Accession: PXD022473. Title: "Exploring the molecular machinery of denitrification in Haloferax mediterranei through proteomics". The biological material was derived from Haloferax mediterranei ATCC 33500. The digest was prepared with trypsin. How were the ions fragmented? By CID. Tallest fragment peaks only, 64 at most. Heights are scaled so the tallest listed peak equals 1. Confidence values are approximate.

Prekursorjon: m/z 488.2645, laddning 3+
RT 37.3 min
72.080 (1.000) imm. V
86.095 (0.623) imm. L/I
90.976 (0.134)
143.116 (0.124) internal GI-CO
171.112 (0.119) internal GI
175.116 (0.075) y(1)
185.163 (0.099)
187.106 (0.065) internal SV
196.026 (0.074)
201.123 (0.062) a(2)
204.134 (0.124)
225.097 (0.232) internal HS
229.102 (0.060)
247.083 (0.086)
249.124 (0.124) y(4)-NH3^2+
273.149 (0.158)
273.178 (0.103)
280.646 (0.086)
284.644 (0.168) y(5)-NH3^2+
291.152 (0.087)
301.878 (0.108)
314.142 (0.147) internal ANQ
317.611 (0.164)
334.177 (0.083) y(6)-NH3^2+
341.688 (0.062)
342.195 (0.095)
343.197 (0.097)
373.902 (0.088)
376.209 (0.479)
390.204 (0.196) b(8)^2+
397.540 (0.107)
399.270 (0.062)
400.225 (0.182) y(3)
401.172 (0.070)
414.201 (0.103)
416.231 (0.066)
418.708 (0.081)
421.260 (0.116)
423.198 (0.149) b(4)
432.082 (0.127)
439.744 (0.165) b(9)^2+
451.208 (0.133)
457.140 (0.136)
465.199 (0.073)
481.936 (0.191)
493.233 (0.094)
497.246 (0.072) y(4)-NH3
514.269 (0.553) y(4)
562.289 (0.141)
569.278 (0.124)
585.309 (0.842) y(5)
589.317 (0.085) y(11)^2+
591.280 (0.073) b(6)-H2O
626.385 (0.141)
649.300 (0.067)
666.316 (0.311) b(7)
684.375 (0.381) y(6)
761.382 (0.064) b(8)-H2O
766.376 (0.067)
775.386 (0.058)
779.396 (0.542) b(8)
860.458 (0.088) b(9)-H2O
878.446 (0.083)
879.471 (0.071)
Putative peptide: LDGHSVGIVANQPR (secure)
Molecular formula: C62H103N21O20
Theoretical neutral mass: 1461.7688 Da
Precursor error: +1.9 ppm
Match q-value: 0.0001
Neutral mass: 1461.772 Da
Order taken from the database: L1-G3, S5-G7, Q12-P13